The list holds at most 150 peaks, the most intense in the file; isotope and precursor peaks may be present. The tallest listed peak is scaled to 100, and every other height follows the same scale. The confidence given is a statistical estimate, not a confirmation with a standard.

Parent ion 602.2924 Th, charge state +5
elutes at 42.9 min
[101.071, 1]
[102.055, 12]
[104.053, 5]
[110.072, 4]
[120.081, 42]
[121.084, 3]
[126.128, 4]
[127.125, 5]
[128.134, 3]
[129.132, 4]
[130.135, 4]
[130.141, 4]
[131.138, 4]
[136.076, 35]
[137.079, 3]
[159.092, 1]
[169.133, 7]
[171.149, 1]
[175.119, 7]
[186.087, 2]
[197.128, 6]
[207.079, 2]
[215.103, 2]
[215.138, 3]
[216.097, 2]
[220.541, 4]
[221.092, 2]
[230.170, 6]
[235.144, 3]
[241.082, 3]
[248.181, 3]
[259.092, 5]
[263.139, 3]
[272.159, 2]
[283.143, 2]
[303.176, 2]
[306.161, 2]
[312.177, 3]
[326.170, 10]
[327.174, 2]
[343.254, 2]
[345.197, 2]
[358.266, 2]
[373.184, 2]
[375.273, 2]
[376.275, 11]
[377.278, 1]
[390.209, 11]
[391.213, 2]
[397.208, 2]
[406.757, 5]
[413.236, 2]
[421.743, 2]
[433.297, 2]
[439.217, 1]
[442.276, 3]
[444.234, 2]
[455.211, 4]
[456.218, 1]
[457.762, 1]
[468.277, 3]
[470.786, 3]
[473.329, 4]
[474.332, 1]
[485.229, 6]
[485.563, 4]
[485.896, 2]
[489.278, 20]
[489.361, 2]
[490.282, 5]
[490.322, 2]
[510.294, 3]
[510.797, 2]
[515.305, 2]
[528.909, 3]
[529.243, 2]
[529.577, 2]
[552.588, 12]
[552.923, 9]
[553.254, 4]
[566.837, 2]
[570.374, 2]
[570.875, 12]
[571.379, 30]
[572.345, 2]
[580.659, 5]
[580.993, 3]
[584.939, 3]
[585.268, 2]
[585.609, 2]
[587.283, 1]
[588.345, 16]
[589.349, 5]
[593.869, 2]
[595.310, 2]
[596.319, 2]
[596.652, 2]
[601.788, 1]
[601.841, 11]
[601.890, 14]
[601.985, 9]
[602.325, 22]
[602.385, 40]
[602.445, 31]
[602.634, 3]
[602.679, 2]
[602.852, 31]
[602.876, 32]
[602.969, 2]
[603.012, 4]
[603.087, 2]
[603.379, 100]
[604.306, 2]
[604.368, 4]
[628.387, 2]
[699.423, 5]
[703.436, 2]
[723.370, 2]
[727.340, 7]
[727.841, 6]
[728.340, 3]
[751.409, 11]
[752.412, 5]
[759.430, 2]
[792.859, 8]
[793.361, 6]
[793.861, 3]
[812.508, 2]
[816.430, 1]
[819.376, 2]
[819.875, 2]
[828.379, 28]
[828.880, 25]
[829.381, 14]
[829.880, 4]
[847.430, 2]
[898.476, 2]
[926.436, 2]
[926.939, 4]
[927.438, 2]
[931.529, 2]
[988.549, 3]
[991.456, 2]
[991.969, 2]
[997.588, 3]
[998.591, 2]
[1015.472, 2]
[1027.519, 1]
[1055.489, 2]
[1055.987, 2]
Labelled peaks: 101.071 is imm Q, 102.055 is imm E, 104.053 is imm M, 110.072 is imm H, 120.081 is imm F, 121.084 is imm F isotope, 126.128 is tag reporter, 127.125 is tag reporter, 128.134 is tag reporter, 129.132 is tag reporter, 130.135 is tag reporter, 130.141 is tag reporter, 131.138 is tag reporter, 136.076 is imm Y, 137.079 is imm Y isotope, 169.133 is internal PV-CO, 175.119 is y1, 197.128 is internal PV, 216.097 is internal SQ, 230.170 is whole tag, 235.144 is internal YV-CO, 241.082 is internal EE-H2O, 259.092 is internal EE, 263.139 is internal YV, 303.176 is y2, 326.170 is internal PVE, 327.174 is internal PVE isotope, 373.184 is y3-NH3, 390.209 is y3, 391.213 is y3 isotope, 397.208 is internal APVE, 455.211 is internal PVEE, 456.218 is internal PVEE isotope, 468.277 is b2, 485.229 is b11+++, 485.563 is b11+++ isotope, 485.896 is b11+++ 2nd isotope, 489.278 is y4, 490.282 is y4 isotope, 528.909 is b12+++, 529.243 is b12+++ isotope, 529.577 is b12+++ 2nd isotope, 552.588 is b13+++, 552.923 is b13+++ isotope, 553.254 is b13+++ 2nd isotope, 584.939 is b14+++, 588.345 is y5, 589.349 is y5 isotope, 604.306 is b9++, 727.340 is b11++, 727.841 is b11++ isotope, 728.340 is b11++ 2nd isotope, 751.409 is y6, 752.412 is y6 isotope, 792.859 is b12++, 793.361 is b12++ isotope, 793.861 is b12++ 2nd isotope, 819.376 is b13-H2O++, 819.875 is b13-H2O++ isotope, 828.379 is b13++, 828.880 is b13++ isotope, 829.381 is b13++ 2nd isotope, 829.880 is b13++ 3rd isotope, 898.476 is y7, 926.436 is b15++, 926.939 is b15++ isotope, 927.438 is b15++ 2nd isotope, 1027.519 is y8, 1055.489 is b17++, 1055.987 is b17++ isotope
Proposed peptide: [TMT6plex]-THPFEAGHTMDMAPVEEFYVVSQR - 0.99
Mods: a TMT 6/10/11-plex tag on the N-terminus
Formula: C131[13C]4H200N33[15N]O40S2
Calculated mass: 3006.4207 Da
Precursor error: +1.6 ppm
Matched intensity: 47%
Protein: DUF4198 domain-containing protein (DQK91_18590, A0A6P1ZCS2)
Position in protein: 45-68
Organism: Oceanidesulfovibrio marinus
Precursor neutral mass: 3006.426 Da
Cleavage: one end was not made by the enzyme

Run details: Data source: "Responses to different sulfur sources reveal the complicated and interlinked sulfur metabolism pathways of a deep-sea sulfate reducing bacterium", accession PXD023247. Sampled organism(s): Oceanidesulfovibrio marinus. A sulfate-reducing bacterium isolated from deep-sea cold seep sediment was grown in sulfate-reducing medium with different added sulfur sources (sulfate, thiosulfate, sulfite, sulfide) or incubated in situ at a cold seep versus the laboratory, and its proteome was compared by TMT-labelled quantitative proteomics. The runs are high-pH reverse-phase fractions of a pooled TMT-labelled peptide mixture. Conditions of this sample: run type: fraction series; strain: CS1; material: cells. Proteins were proteolysed with trypsin. The instrument in this experiment was Q Exactive Plus; ions were fragmented by HCD.